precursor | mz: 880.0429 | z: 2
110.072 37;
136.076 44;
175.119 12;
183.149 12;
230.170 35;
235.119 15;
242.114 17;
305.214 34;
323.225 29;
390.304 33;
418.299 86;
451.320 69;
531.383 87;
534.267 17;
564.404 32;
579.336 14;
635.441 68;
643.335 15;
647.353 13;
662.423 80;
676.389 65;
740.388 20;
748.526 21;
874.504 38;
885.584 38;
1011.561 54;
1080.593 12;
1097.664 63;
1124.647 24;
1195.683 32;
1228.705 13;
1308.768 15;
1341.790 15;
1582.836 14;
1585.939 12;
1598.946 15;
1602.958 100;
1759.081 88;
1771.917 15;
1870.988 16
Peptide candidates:
1) (+304.21)-ILMPDHIAIK(+304.21) 0.99
Modifications: a TMTpro tag on the N-terminus and a TMTpro tag on K10; Chemical formula: C69[13C]14H141N15[15N]4O19S; Monoisotopic mass: 1758.0723 Da; Mass error: -0.6 ppm; Intensity explained: 67%; Bonds covered: 8 of 9; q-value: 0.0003; Measured neutral mass: 1758.071 Da; Residues the ladder does not order: P4-D5
Fragment assignments: 1759.08 parent; 531.38 b2; 418.30 b1; 662.42 b3; 451.32 y1; 635.44 y3; 1097.66 y7; 1011.56 b6; 885.58 y5; 874.50 b5; 110.07 Imm-H; 305.21 cleaved tag; 390.30 a1; 564.40 y2; 1195.68 b8; 1124.65 b7; 748.53 y4; 534.27 PDHIA internal; 1308.77 b9; 1341.79 y9; 647.35 PDHIAI internal; 1228.71 y8

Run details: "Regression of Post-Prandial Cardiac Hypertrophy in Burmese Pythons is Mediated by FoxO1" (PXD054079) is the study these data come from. The sample comes from Python bivittatus. Experimental condition: material: heart ventricle tissue; mixed: pooled feeding timepoints (TMT multiplex). The protein sample was treated with trypsin for digestion. Analysis was carried out on Q Exactive HF-X. The software merged each recognised isotope cluster into one peak at charge 1.